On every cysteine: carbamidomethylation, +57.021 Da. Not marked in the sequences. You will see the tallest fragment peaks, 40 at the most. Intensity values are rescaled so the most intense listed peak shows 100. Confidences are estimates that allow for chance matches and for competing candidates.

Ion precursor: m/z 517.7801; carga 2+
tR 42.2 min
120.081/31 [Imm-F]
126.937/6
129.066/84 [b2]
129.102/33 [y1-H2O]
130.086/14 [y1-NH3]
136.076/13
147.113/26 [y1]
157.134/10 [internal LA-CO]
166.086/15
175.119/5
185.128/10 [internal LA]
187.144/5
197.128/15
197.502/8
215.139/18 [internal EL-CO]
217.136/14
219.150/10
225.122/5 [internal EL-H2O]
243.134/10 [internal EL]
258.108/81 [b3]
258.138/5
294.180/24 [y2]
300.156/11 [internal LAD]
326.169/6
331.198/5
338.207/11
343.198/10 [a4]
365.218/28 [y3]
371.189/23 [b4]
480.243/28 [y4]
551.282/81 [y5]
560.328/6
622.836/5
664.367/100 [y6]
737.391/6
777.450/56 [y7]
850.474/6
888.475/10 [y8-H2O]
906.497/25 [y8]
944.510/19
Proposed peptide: GAELLADAFK
Assignment confidence: almost certain, 99%
Calculated monoisotopic mass: 1033.5444 Da
Mass error: +1.2 ppm
Bonds covered: 8 of 9
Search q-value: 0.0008
Protein match: Prohibitin (l(2)37Cc, A0A2B4RV58)
Measured neutral mass: 1033.546 Da
Residues whose order the peaks leave open: G1-A2

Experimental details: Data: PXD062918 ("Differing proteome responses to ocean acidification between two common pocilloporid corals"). Taxon: Stylophora pistillata. Experimental condition: material: whole body tissue; treatment: seawater pCO2 ~940 ppm; time: 62 days; medium: seawater at 28 C; method: Q Exactive HF, label-free. Protein digestion was performed with trypsin. Fragmentation was carried out by HCD.